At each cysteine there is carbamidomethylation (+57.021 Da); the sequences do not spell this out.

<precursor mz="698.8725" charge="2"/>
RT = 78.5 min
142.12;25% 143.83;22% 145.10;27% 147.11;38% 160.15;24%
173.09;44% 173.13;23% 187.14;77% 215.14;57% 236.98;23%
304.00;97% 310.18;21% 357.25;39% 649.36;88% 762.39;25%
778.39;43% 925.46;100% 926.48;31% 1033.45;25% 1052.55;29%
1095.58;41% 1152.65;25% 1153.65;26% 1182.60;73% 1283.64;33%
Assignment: ITSGLFEPELYK (99%)
Mods: none
Calculated monoisotopic mass: 1395.7286 Da
Error: +1.3 ppm
Share of listed intensity explained: 54%
Cleavages seen: 8 of 11
Taxon: Danio rerio
Residues the ladder does not order: G4-L5, P8-L10
Marked peaks: y(1) at 147.11, y(2) at 310.18, y(5) at 649.36, y(6) at 778.39, y(7) at 925.46, y(9) at 1095.58, y(10) at 1182.60, y(11) at 1283.64, b(2) at 215.14, a(2) at 187.14

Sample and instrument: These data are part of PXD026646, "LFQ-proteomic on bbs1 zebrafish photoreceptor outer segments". Material from Danio rerio was analysed. Experimental condition: material: photoreceptor outer segments (retina); genotype: bbs1 knockout; time: adult, 5 months; extract: sucrose gradient enriched outer segments. Protein digestion was performed with trypsin. The instrument was Q Exactive HF, and the fragmentation method was HCD.